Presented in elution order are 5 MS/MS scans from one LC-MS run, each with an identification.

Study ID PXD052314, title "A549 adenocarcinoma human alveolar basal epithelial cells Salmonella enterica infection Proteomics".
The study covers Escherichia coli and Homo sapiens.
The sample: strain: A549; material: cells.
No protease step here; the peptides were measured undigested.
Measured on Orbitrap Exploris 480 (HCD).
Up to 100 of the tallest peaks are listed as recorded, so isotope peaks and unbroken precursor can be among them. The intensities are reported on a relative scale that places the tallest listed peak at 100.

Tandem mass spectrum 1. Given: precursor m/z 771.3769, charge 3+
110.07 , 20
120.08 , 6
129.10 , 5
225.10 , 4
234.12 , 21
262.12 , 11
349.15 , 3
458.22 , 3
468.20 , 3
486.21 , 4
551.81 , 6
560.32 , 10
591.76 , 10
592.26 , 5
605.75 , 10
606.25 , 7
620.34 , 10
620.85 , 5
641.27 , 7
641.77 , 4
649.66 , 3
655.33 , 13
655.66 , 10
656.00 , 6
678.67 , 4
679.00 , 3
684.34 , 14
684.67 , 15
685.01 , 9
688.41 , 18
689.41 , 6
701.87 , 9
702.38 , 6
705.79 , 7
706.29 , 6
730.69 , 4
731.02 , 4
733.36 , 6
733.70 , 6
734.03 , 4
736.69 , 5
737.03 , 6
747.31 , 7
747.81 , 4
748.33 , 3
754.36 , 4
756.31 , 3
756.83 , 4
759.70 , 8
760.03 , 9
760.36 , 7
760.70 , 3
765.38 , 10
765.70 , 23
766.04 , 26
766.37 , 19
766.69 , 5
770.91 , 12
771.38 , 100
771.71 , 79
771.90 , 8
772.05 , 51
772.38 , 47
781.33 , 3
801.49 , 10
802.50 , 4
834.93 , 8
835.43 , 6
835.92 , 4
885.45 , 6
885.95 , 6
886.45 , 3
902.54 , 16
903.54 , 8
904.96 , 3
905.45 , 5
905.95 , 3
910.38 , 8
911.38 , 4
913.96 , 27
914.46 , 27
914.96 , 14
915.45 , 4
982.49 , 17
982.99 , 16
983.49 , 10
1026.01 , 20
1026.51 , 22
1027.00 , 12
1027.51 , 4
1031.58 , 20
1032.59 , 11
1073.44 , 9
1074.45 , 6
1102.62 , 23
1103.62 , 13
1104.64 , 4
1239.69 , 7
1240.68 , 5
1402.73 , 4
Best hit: NFSHGTHEYHAETIKNVRTA
Estimated probability: 0.99
Not ruled out: none found
Annotation:
560.32,y5
688.41,y6 +K
801.49,y7 +I
902.54,y8 +T
1031.58,y9 +E
1102.62,y10 +A
551.81,y10^2
1239.69,y11 +H
620.34,y11^2
1402.73,y12 +Y
701.87,y12^2
834.93,y14^2 +HE
885.45,y15^2 +T
913.96,y16^2 +G
982.49,y17^2 +H
655.33,y17^3
1026.01,y18^2 +S
684.34,y18^3
733.36,y19^3 +F
262.12,b2 +NF
349.15,b3 +S
486.21,b4 +H
781.33,b7 +GTH
910.38,b8 +E
1073.44,b9 +Y
605.75,b10^2 +H
641.27,b11^2 +A
705.79,b12^2 +E
756.31,b13^2 +T
904.96,y16-18^2
905.45,y16-17^2
468.20,b4-18
747.31,b13-18^2
234.12,a2
458.22,a4
765.38,p-18^3
765.70,p-17^3
771.38,p^3
225.10,int(SH)
110.07,imm H
120.08,imm F
606.25,b10^2 isotope
620.85,y11^2 isotope
655.66,y17^3 isotope
656.00,y17^3 2nd isotope
684.67,y18^3 isotope
685.01,y18^3 2nd isotope
689.41,y6 isotope
702.38,y12^2 isotope
706.29,b12^2 isotope
733.70,y19^3 isotope
734.03,y19^3 2nd isotope
747.81,b13-18^2 isotope
766.04,p-17^3 isotope
766.37,p-17^3 2nd isotope
771.71,p^3 isotope
772.05,p^3 2nd isotope
772.38,p^3 3rd isotope
802.50,y7 isotope
835.43,y14^2 isotope
835.92,y14^2 2nd isotope
885.95,y15^2 isotope
886.45,y15^2 2nd isotope
903.54,y8 isotope
905.95,y16-17^2 isotope
911.38,b8 isotope
914.46,y16^2 isotope
914.96,y16^2 2nd isotope
915.45,y16^2 3rd isotope
982.99,y17^2 isotope
983.49,y17^2 2nd isotope
1026.51,y18^2 isotope
1027.00,y18^2 2nd isotope
1027.51,y18^2 3rd isotope
1032.59,y9 isotope
1074.45,b9 isotope
1103.62,y10 isotope

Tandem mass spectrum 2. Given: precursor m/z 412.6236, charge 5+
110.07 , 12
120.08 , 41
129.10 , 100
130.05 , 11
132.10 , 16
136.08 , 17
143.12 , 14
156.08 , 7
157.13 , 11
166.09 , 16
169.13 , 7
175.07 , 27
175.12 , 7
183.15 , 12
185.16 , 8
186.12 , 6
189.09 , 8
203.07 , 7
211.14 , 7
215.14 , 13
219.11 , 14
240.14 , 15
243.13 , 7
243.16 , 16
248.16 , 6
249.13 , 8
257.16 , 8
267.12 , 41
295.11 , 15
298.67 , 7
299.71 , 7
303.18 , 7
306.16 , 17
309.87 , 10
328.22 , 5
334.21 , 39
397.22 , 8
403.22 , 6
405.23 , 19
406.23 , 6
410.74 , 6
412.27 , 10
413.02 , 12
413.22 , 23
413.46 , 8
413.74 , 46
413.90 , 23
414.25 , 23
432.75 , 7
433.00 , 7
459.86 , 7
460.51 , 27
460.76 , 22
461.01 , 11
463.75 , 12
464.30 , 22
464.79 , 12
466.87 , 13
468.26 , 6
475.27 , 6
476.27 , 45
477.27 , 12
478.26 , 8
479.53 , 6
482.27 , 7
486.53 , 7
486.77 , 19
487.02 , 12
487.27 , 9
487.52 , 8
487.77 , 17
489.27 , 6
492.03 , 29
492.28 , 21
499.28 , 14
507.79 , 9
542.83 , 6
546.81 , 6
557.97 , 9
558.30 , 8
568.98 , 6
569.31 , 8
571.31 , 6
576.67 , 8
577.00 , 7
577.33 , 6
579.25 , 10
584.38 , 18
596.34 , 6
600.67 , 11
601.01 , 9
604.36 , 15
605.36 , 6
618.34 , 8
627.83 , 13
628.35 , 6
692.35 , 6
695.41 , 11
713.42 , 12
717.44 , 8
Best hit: DSEDKDKEGKPLLKAVMR
Estimated probability: 0.99
Not ruled out: none found
Annotation:
175.12,y1 +R
306.16,y2 +M
405.23,y3 +V
476.27,y4 +A
604.36,y5 +K
717.44,y6 +L
464.30,y8^2 +PL
309.87,y8^3
576.67,y15^3
203.07,b2 +DS
175.07,a2
406.23,y3 isotope
477.27,y4 isotope
577.00,y15^3 isotope
577.33,y15^3 2nd isotope
605.36,y5 isotope

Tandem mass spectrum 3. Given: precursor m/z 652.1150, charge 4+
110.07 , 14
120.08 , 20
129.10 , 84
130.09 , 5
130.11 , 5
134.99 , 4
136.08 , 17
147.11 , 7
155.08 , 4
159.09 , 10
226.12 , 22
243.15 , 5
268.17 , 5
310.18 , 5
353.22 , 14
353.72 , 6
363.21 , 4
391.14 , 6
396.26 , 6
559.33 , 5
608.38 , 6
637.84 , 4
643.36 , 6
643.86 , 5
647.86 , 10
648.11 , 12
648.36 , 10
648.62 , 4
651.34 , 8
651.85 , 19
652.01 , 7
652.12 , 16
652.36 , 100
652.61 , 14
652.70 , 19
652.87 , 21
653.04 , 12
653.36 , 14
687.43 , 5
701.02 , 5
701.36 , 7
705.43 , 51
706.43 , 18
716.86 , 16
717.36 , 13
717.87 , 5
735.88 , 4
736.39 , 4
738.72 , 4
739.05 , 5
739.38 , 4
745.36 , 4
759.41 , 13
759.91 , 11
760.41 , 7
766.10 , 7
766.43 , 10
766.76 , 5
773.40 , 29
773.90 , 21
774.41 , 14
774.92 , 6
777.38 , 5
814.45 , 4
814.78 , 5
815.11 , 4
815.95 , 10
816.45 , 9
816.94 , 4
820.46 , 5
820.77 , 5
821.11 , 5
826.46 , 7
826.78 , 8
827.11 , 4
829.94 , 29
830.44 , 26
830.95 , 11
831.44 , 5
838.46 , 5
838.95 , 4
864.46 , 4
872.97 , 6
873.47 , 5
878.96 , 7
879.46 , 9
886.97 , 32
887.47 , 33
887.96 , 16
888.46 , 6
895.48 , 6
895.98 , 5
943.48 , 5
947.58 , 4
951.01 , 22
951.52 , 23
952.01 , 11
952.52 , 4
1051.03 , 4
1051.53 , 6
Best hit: GVSNFNRRQLEMILNKPGLKYK
Estimated probability: 0.90
Not ruled out: none found
Annotation:
147.11,y1 +K
310.18,y2 +Y
608.38,y5 +GLK
705.43,y6 +P
353.22,y6^2
716.86,b12^2
773.40,b13^2 +I
829.94,b14^2 +L
886.97,b15^2 +N
951.01,b16^2 +K
766.10,b20^3
820.46,b21^3 +Y
130.09,y1-17
226.12,b3-18
129.10,a2
647.86,p-17^4
652.12,p^4
155.08,int(PG)
243.15,int(NK)
268.17,int(PGL)
396.26,int(KPGL)
120.08,imm F
136.08,imm Y
130.11,a2 isotope
353.72,y6^2 isotope
648.11,p-17^4 isotope
648.36,p-17^4 2nd isotope
648.62,p-17^4 3rd isotope
706.43,y6 isotope
717.36,b12^2 isotope
717.87,b12^2 2nd isotope
766.43,b20^3 isotope
766.76,b20^3 2nd isotope
773.90,b13^2 isotope
774.41,b13^2 2nd isotope
774.92,b13^2 3rd isotope
830.44,b14^2 isotope
830.95,b14^2 2nd isotope
887.47,b15^2 isotope
887.96,b15^2 2nd isotope
888.46,b15^2 3rd isotope
951.52,b16^2 isotope
952.01,b16^2 2nd isotope
952.52,b16^2 3rd isotope

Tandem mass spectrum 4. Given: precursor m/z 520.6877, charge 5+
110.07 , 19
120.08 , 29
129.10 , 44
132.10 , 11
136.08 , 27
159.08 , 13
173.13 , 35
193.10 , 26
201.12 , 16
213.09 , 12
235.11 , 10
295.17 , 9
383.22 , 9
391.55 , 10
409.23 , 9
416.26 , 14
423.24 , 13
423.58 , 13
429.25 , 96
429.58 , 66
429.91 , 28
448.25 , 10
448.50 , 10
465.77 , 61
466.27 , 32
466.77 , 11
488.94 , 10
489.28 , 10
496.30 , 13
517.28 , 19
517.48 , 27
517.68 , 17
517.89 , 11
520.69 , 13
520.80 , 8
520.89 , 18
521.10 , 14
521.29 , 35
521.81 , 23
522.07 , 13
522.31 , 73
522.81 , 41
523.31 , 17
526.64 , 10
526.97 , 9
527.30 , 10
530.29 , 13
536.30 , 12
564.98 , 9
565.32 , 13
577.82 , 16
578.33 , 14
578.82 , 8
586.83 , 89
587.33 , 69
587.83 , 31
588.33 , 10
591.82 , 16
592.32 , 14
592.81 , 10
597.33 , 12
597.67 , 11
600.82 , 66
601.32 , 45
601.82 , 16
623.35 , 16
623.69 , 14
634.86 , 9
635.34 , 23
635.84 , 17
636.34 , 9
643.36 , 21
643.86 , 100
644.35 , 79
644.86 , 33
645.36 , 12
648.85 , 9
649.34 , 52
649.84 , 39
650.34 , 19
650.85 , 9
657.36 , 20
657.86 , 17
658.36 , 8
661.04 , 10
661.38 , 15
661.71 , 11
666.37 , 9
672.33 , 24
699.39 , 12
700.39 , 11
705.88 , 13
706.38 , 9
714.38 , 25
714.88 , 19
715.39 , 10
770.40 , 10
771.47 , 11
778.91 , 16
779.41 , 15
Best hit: GETLRRTKEEINELNRMIQRL
Estimated probability: 0.99
Not ruled out: none found
Annotation:
132.10,y1 +L
416.26,y3 +QR
465.77,y7^2
522.31,y8^2 +L
586.83,y9^2 +E
643.86,y10^2 +N
536.30,b9^2
600.82,b10^2 +E
657.36,b11^2 +I
714.38,b12^2 +N
778.91,b13^2 +E
643.36,y5-17
577.82,y9-18^2
635.34,y10-17^2
591.82,b10-18^2
648.85,b11-17^2
705.88,b12-17^2
770.40,b13-17^2
159.08,a2
517.28,p-17^5
520.69,p^5
466.27,y7^2 isotope
466.77,y7^2 2nd isotope
517.48,p-17^5 isotope
517.68,p-17^5 2nd isotope
517.89,p-17^5 3rd isotope
520.89,p^5 isotope
521.10,p^5 2nd isotope
521.29,p^5 3rd isotope
522.81,y8^2 isotope
523.31,y8^2 2nd isotope
578.33,y9-18^2 isotope
587.33,y9^2 isotope
587.83,y9^2 2nd isotope
588.33,y9^2 3rd isotope
592.32,b10-18^2 isotope
601.32,b10^2 isotope
601.82,b10^2 2nd isotope
635.84,y10-17^2 isotope
636.34,y10-17^2 2nd isotope
644.35,y10^2 isotope
644.86,y10^2 2nd isotope
645.36,y10^2 3rd isotope
657.86,b11^2 isotope
658.36,b11^2 2nd isotope
706.38,b12-17^2 isotope
714.88,b12^2 isotope
715.39,b12^2 2nd isotope
779.41,b13^2 isotope

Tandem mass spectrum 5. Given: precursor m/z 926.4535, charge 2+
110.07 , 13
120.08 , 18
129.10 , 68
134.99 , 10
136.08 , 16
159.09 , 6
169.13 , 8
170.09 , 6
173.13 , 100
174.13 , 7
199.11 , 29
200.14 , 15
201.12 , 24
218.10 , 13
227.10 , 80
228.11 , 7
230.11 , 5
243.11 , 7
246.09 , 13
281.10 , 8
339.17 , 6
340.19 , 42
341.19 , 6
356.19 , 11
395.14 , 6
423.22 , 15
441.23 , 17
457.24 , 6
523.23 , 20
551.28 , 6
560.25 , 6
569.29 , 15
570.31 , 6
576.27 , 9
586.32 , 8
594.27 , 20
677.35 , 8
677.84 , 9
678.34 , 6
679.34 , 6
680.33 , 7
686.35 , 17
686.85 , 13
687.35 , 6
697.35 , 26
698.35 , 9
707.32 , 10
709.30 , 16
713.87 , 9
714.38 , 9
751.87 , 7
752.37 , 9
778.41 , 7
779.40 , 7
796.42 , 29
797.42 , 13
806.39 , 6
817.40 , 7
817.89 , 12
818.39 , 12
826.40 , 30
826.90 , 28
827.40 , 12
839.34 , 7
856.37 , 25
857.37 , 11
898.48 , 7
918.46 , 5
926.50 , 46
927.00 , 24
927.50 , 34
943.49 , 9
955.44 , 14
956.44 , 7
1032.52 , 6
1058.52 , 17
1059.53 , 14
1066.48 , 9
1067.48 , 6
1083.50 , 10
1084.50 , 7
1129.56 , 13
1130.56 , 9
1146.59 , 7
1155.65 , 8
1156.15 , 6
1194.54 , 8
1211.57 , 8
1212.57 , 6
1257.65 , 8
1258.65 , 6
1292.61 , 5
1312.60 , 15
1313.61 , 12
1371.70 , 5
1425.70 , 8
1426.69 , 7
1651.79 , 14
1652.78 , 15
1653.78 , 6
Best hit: TVPELTQQVFDAKNMM
Estimated probability: 0.99
Not ruled out: none found
Annotation:
281.10,y2 +MM
395.14,y3 +N
523.23,y4 +K
594.27,y5 +A
709.30,y6 +D
856.37,y7 +F
955.44,y8 +V
1083.50,y9 +Q
1211.57,y10 +Q
1312.60,y11 +T
1425.70,y12 +L
1651.79,y14 +PE
826.40,y14^2
201.12,b2 +TV
839.34,y7-17
1066.48,y9-17
1194.54,y10-17
817.40,y14-18^2
817.89,y14-17^2
173.13,a2
340.19,int(PEL)
356.19,int(QQV)
441.23,int(PELT)
457.24,int(TQQV)
569.29,int(PELTQ)
697.35,int(PELTQQ)
120.08,imm F
174.13,a2 isotope
341.19,int(PEL) isotope
698.35,int(PELTQQ) isotope
818.39,y14-17^2 isotope
826.90,y14^2 isotope
827.40,y14^2 2nd isotope
857.37,y7 isotope
956.44,y8 isotope
1067.48,y9-17 isotope
1084.50,y9 isotope
1212.57,y10 isotope
1313.61,y11 isotope
1426.69,y12 isotope
1652.78,y14 isotope
1653.78,y14 2nd isotope